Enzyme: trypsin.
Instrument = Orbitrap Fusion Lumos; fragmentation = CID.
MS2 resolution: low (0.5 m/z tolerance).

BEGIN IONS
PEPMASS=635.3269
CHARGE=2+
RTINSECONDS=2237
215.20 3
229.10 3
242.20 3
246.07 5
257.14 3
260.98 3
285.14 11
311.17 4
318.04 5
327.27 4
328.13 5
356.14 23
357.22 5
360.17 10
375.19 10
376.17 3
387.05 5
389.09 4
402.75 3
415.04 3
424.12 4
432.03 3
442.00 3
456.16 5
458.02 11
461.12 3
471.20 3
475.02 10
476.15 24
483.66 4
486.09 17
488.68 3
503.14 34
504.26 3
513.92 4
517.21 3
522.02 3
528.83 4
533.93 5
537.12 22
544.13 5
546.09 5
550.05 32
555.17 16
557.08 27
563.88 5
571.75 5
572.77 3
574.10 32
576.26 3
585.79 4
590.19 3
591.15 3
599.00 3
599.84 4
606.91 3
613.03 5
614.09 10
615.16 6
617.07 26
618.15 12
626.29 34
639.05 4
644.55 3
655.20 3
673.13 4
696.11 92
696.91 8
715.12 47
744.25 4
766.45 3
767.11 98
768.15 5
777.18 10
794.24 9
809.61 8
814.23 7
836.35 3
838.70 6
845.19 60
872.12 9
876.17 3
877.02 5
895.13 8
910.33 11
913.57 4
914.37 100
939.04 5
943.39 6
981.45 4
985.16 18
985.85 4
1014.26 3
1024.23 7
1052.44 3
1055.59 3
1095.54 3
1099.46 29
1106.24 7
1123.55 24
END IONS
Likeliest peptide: VANAFAGYTEVK
Confidence: secure
PTMs: none; Calculated monoisotopic mass: 1268.6401 Da; Error: -0.7 ppm; Explained intensity: 61%; Backbone bonds with an ion: 9 of 11; Neutral mass: 1268.639 Da
Interpreted peaks: 246.07 (y2 +VK), 375.19 (y3 +E), 476.15 (y4 +T), 696.11 (y6 +GY), 767.11 (y7 +A), 914.37 (y8 +F), 985.16 (y9 +A), 1099.46 (y10 +N), 550.05 (y10++), 285.14 (b3 +VAN), 356.14 (b4 +A), 503.14 (b5 +F), 574.10 (b6 +A), 794.24 (b8 +GY), 895.13 (b9 +T), 1024.23 (b10 +E), 1123.55 (b11 +V), 486.09 (b5-NH3), 557.08 (b6-NH3), 614.09 (b7-NH3), 777.18 (b8-NH3), 257.14 (a3), 328.13 (a4), 475.02 (a5), 458.02 (y8++ or y4-H2O), 626.29 (parent-H2O++), 376.17 (y3 M+1), 504.26 (b5 M+1), 696.91 (y6 M+1), 768.15 (y7 M+1)